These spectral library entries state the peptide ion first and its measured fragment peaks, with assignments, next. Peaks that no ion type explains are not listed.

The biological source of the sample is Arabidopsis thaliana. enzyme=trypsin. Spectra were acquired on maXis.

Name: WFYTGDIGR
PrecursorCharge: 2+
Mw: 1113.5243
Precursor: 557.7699
peak_mz: [274.104,306.161,328.197,334.152,345.225,437.166,517.273,618.320,763.368,764.361,781.384,928.451]
rel_int: [0.14,0.36,0.09,0.09,0.91,0.19,0.26,0.54,0.17,0.13,1.00,0.47]
annotation: ["int. TGD","a2","y3-NH3","b2","y3","int. YTGD","y5","y6","y7-H2O","y7-NH3","y7","y8"]
Confidence in the match: 99%

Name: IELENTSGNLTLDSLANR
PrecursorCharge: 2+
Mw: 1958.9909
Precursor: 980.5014
peak_mz: [243.132,360.194,560.315,675.351,700.353,787.383,788.417,889.465,971.997,1002.546]
rel_int: [0.55,0.54,0.66,0.89,0.53,0.55,0.66,0.54,1.00,0.41]
annotation: ["b2","y3","y5","y6","b6","b7","y7","y8","prec-NH3^2","y9"]
Confidence in the match: 99%

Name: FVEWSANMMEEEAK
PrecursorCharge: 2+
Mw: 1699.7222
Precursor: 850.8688
peak_mz: [219.149,247.144,329.183,348.194,376.186,385.150,403.160,476.234,534.270,562.265,570.233,605.279,649.295,718.791,736.316,834.380,842.359,948.397,965.422,981.402,1052.437,1139.470,1325.546,1436.574,1454.593]
rel_int: [0.37,0.33,0.03,0.07,0.53,0.09,0.04,0.07,0.11,0.16,0.04,0.16,0.04,0.04,0.22,0.04,0.06,0.03,0.04,0.34,0.41,1.00,0.64,0.10,0.47]
annotation: ["a2","b2","y3-H2O","a3","b3","int. EWS-H2O","int. EWS","y4","a4","b4","y10^2","y5","b5","y12-H2O^2","y6","b7","prec-NH3^2","b8-NH3","b8","y8","y9","y10","y11","y12-H2O","y12"]
Confidence in the match: 99%